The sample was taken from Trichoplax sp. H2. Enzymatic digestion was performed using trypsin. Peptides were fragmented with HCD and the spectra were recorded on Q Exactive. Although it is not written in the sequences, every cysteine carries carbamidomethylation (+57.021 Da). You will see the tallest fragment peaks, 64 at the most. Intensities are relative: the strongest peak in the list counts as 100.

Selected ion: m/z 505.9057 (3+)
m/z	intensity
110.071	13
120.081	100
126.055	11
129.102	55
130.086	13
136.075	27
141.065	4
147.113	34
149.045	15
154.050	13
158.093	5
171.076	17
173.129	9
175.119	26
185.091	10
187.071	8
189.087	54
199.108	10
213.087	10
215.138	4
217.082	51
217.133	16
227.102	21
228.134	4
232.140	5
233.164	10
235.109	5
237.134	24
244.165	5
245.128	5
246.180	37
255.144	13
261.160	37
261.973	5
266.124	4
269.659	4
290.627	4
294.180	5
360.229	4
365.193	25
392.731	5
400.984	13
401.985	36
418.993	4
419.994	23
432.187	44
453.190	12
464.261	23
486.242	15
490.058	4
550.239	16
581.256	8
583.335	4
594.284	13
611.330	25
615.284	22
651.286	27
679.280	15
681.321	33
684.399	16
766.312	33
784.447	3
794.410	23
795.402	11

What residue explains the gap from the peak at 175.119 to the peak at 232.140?
Spacing 57.021 -> glycine (G), residue mass 57.021.

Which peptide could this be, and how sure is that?
VHQVFPEEGNM[Oxidation]GR (0.99)

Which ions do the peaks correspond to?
{"175.119": "y1", "232.140": "y2", "550.239": "y5", "679.280": "y6", "453.190": "y8++", "237.134": "b2", "365.193": "b3", "464.261": "b4", "611.330": "b5", "158.093": "y1-NH3", "486.242": "y5-CH4SO", "615.284": "y6-CH4SO", "583.335": "a5", "110.071": "immonium H", "120.081": "immonium F"}